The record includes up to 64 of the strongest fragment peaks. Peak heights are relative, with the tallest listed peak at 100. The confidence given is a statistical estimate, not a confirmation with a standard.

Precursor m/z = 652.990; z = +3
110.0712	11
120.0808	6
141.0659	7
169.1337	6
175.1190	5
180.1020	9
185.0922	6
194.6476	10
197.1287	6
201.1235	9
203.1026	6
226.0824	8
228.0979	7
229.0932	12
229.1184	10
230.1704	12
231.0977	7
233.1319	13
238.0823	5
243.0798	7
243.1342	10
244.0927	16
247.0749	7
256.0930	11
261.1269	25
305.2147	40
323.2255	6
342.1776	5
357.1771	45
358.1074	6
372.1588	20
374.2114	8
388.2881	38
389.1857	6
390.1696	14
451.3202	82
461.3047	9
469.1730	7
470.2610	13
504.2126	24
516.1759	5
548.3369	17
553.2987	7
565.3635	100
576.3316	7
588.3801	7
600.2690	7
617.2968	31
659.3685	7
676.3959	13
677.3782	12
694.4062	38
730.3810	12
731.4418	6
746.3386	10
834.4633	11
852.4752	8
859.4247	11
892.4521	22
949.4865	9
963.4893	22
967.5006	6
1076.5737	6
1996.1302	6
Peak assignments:
  451.3202 y1
  565.3635 y2
  694.4062 y3
  852.4752 y5
  967.5006 y6
  229.1184 b2
  357.1771 b3
  470.2610 b4
  617.2968 b5
  730.3810 b6
  859.4247 b7
  548.3369 y2-17
  676.3959 y3-18
  677.3782 y3-17
  834.4633 y5-18
  949.4865 y6-18
  553.2987 b5-64
  600.2690 b5-17
  201.1235 a2
  203.1026 internal TE-28
  231.0977 internal TE
  233.1319 internal LM[+15.9949]-28
  243.1342 internal IE
  244.0927 internal DQ
  247.0749 internal MD
  261.1269 internal LM[+15.9949]
  372.1588 internal M[+15.9949]IE-18
  374.2114 internal LM[+15.9949]I
  389.1857 internal QLM[+15.9949]
  390.1696 internal M[+15.9949]IE
  504.2126 internal DQLM[+15.9949]
  305.2147 intact tag
Suggested sequence: IDQLM[+15.9949]IEMDGTENK[+304.2071]
Reliability: 0.99
PTMs: oxidation on M5 and a TMTpro tag on K14; Chemical formula: C75[13C]7H138N18[15N]2O30S2; Calculated monoisotopic mass: 1955.9505 Da; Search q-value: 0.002; Precursor neutral mass: 1955.948 Da

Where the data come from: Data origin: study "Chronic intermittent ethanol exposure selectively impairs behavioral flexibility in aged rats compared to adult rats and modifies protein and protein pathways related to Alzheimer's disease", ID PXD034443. Sample origin: Rattus norvegicus. Experimental condition: material: hippocampus; time: young adult (8 weeks old at start); tmt mix: ethanol gavage and water gavage rats; fraction: 9. Protease for the digest: trypsin. Spectra were acquired on Q Exactive HF.